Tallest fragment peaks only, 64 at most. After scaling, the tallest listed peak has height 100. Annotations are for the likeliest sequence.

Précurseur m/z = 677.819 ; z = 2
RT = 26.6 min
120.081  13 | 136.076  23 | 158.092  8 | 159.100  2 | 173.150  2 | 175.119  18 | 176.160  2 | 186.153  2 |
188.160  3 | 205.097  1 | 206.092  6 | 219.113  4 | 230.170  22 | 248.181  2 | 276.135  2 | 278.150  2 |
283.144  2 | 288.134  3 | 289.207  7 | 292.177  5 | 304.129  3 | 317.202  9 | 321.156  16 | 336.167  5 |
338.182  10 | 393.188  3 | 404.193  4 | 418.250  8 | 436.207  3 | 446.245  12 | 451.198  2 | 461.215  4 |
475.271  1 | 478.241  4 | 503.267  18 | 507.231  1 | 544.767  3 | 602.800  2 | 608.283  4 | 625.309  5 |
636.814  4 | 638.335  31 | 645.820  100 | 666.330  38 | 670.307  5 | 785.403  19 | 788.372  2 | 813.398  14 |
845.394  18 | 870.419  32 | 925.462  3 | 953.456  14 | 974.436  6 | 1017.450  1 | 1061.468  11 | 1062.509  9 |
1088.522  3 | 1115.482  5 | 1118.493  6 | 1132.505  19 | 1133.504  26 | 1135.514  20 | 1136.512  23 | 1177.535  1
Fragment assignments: 120.081 [immonium F] | 136.076 [immonium Y] | 158.092 [y1-NH3] | 175.119 [y1] | 230.170 [intact tag] | 289.207 [a1] | 317.202 [b1] | 321.156 [y2-NH3] | 338.182 [y2] | 418.250 [a2] | 446.245 [b2] | 475.271 [a3] | 478.241 [y4-CH4SO] | 503.267 [b3] | 625.309 [y5-CH4SO] | 638.335 [a4] | 645.820 [parent-CH4SO++] | 666.330 [b4] | 785.403 [a5] | 788.372 [y6-CH4SO] | 813.398 [b5] | 845.394 [y7-CH4SO] | 870.419 [b6] | 953.456 [b7-CH4SO] | 974.436 [y8-CH4SO] | 1017.450 [b7]
ID: [TMT6plex]-SEGYFGM[Oxidation]YR
Match probability: 99%
PTMs: a TMT 6/10/11-plex tag on the N-terminus and oxidation on M7 | Theoretical neutral mass: 1353.6226 Da | Share of listed intensity explained: 68% | Bond coverage: 8 of 8 | Taxon: Rattus norvegicus | Neutral mass: 1353.623 Da | Stretches of unproven order: none

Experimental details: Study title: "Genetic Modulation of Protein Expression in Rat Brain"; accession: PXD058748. Biological source: Rattus norvegicus. Experimental condition: material: whole brain. Proteolysis was carried out with trypsin. Fragmentation was carried out by HCD, with Orbitrap Fusion as the instrument.